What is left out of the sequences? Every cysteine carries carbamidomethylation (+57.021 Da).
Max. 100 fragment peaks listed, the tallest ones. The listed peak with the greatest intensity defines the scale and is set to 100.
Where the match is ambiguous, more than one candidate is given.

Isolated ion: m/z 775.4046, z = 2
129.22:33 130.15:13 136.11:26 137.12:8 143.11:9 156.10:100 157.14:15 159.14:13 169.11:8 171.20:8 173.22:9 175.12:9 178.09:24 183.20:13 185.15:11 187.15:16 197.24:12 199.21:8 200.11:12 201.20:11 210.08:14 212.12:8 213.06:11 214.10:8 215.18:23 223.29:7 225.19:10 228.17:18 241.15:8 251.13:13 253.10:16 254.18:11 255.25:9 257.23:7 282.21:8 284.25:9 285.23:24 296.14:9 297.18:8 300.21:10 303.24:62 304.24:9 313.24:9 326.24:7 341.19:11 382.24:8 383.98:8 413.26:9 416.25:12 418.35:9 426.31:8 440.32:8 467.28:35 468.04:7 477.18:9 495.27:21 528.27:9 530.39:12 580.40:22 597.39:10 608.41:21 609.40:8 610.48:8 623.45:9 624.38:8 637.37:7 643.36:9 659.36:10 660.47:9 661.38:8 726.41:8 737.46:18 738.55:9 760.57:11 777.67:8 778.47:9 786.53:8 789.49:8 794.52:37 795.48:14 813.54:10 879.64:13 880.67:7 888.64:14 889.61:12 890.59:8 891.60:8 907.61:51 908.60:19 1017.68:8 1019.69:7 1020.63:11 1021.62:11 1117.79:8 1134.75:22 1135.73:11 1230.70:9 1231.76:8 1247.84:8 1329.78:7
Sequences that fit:
1. LEDHLEGIINIFH | 99%
Modifications: none
Theoretical neutral mass: 1548.7936 Da
Intensity explained: 44%
Bonds covered: 9 of 12
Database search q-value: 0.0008
Order taken from the database: L1-H4
Peak labels: 156.10 = y1+ | 303.24 = y2+ | 907.61 = b8+ | 794.52 = b7+ | 467.28 = a4+ | 285.23 = y2-H2O+ | 215.18 = a2+ | 580.40 = a5+ | 1134.75 = b10+ | 608.41 = b5+ | 495.27 = b4+ | 908.60 = b8+ isotope | 737.46 = b6+ | 795.48 = b7+ isotope | 530.39 = y4+ | 416.25 = y3+ | 1135.73 = b10+ isotope | 1020.63 = b9+ | 225.19 = b2-H2O+ | 813.54 = y7+ | 1230.70 = b11-NH3+ | 738.55 = b6+ isotope | 643.36 = y5+ | 1231.76 = b11-NH3+ isotope | 609.40 = b5+ isotope | 1117.79 = b10-NH3+ | 1247.84 = b11+

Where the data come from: Peptides were generated by digestion with trypsin. Fragment ions were generated by HCD. Fragment tolerance: 0.5 m/z.